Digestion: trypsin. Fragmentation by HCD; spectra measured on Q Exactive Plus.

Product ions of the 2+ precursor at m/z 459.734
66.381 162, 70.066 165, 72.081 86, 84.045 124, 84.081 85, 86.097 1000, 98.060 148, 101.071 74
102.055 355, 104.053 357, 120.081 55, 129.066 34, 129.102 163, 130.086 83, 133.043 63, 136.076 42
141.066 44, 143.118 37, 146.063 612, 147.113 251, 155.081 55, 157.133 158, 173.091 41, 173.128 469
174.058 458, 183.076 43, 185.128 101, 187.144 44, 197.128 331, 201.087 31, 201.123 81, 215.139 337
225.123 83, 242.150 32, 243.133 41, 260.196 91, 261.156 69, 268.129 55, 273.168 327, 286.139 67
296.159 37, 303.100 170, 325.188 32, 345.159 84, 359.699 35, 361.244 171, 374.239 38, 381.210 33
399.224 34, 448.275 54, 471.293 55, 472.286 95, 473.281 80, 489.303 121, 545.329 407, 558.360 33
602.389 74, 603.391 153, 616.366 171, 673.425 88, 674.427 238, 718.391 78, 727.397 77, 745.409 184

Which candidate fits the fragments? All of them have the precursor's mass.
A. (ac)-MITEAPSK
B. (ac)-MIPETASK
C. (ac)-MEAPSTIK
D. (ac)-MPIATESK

Best fit: C

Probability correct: 99%
Assigned peaks: 70.066 = immonium P, 84.045 = immonium E-H2O, 84.081 = immonium K-NH3, 86.097 = immonium L/I, 102.055 = immonium E, 104.053 = immonium M, 129.102 = y1-H2O, 130.086 = y1-NH3, 146.063 = a1, 147.113 = y1, 173.091 = internal EA-CO, 174.058 = b1, 183.076 = internal EA-H2O, 187.144 = internal TI-CO, 197.128 = internal TI-H2O, 201.087 = internal EA, 215.139 = internal TI, 260.196 = y2, 268.129 = internal PST-H2O, 273.168 = y5 2+, 286.139 = internal PST, 303.100 = b2, 361.244 = y3, 399.224 = internal PSTI, 448.275 = y4, 545.329 = y5, 616.366 = y6, 727.397 = y7-H2O, 745.409 = y7